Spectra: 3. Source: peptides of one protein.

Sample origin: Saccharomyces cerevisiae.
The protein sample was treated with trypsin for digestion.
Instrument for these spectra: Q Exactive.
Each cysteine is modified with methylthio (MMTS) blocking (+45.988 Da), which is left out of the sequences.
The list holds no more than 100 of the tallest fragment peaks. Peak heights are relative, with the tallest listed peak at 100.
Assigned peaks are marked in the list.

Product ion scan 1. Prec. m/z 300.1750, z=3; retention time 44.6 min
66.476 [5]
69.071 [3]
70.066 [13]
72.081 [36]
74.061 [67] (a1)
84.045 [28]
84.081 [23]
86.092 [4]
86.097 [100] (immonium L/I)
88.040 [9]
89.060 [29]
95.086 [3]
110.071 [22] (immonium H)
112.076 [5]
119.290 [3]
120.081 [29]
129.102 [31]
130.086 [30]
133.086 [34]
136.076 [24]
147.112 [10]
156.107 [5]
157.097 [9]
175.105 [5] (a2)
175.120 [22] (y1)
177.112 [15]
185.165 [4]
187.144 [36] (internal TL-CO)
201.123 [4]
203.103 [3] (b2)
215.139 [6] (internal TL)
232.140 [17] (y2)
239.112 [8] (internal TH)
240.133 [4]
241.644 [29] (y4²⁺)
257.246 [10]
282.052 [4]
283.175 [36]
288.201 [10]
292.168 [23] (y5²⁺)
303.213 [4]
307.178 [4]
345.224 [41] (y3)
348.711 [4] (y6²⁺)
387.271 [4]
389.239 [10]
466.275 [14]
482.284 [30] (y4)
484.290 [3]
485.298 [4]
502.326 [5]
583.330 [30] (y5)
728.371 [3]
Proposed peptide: TTLTHLGR
Match probability: 99%
Competing matches: n/a

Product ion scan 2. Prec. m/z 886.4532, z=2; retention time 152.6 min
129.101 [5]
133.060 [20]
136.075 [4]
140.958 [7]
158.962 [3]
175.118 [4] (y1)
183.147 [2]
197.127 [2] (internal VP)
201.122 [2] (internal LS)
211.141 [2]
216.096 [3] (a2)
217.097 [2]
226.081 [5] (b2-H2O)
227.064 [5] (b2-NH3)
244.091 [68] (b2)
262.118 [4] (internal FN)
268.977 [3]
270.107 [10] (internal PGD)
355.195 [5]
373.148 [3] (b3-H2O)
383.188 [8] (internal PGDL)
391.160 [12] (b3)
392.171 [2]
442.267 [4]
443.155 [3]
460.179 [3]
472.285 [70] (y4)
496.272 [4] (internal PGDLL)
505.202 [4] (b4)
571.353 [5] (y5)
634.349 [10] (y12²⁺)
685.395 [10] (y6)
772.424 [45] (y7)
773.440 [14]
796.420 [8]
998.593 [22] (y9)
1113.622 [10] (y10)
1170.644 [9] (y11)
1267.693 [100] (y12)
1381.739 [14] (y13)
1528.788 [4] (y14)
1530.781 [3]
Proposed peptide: DQFNPGDLLSNVPLSR
Match probability: 99%
Competing matches: n/a

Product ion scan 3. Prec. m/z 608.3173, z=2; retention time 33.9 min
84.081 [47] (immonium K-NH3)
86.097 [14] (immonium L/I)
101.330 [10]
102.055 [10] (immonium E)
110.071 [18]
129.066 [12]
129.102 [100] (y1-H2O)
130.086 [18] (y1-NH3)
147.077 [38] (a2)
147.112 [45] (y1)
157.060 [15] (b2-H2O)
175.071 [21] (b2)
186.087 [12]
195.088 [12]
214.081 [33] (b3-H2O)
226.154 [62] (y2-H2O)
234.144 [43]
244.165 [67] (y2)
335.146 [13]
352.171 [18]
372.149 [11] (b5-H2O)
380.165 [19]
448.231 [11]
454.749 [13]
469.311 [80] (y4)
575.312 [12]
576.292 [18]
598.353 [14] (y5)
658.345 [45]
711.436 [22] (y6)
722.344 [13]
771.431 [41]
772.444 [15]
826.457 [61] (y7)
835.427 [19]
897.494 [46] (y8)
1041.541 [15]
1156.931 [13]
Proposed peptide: SSGSADLEPKPK
Match probability: 99%
Competing matches: n/a

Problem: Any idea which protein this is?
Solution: Lysophospholipase NTE1 (NTE1, Q04958).